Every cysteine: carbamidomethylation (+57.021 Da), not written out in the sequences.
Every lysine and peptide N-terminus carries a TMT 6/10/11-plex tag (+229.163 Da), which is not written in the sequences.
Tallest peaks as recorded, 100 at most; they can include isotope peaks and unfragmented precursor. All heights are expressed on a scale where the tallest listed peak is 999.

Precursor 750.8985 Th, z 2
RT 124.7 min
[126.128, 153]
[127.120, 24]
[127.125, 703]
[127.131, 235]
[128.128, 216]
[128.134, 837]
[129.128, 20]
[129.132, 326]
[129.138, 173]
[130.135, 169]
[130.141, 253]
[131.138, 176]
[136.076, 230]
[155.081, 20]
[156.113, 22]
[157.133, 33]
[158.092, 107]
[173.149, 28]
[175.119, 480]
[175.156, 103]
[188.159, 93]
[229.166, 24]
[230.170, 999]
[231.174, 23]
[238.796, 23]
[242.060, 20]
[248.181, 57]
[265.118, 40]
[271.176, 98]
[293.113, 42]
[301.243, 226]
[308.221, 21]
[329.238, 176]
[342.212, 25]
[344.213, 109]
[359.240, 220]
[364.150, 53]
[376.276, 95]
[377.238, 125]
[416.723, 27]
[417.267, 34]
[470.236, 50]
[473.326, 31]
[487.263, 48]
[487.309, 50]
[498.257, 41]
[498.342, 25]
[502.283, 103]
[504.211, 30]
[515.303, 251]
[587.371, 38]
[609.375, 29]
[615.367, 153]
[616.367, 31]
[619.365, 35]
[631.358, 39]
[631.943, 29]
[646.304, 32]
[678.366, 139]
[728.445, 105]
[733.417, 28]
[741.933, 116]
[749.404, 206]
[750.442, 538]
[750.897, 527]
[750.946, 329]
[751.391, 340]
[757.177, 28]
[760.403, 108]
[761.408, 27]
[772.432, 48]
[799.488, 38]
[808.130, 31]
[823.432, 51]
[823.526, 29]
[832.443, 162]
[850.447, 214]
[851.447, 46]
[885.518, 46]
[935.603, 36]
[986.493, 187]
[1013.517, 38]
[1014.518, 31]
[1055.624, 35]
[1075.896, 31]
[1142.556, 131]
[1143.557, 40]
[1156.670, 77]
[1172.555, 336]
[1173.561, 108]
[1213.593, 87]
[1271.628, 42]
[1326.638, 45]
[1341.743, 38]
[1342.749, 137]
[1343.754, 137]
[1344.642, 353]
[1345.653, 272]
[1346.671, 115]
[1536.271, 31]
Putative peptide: VGEYATYEAIR (almost certain, 99%)
Elemental formula: C65[13C]4H106N15[15N]O21 | Monoisotopic mass: 1499.7823 Da | Precursor mass error: +0.1 ppm | Intensity explained: 63% | Bonds covered: 8 of 10 | Source protein: Matrix metalloproteinase-14 (MMP14, P50281) | Protein positions: 135-145 | Organism: Homo sapiens | Residues whose order the peaks leave open: G2-E3, A5-T6
Peaks accounted for: 126.128 is reporter ion | 127.120 is reporter ion | 127.125 is reporter ion | 127.131 is reporter ion | 128.128 is reporter ion | 128.134 is reporter ion | 129.128 is reporter ion | 129.132 is reporter ion | 129.138 is reporter ion | 130.135 is reporter ion | 130.141 is reporter ion | 131.138 is reporter ion | 136.076 is imm(Y) | 158.092 is y1-NH3 | 175.119 is y1 | 230.170 is intact tag | 231.174 is intact tag 13C | 265.118 is int TY | 271.176 is y2-NH3 | 293.113 is int EY | 301.243 is a1 | 329.238 is b1 | 342.212 is y3-NH3 | 359.240 is y3 | 364.150 is int EYA | 487.309 is a3 | 515.303 is b3 | 678.366 is b4 | 750.897 is p^2 | 823.432 is y7 | 832.443 is b6-H2O | 850.447 is b6 | 851.447 is b6 13C | 986.493 is y8 | 1013.517 is b7 | 1014.518 is b7 13C | 1142.556 is b8 | 1143.557 is b8 13C | 1172.555 is y10 | 1173.561 is y10 13C | 1213.593 is b9

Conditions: The sample was sourced from Homo sapiens. The sample: material: lung tissue; clinical group: never-smoker lung adenocarcinoma without EGFR or ALK alteration; extract: tryptic peptides, high-pH reversed-phase fraction, global proteome; fraction: 6. The proteins had been digested by trypsin. Instrument = Q Exactive; fragmentation = HCD.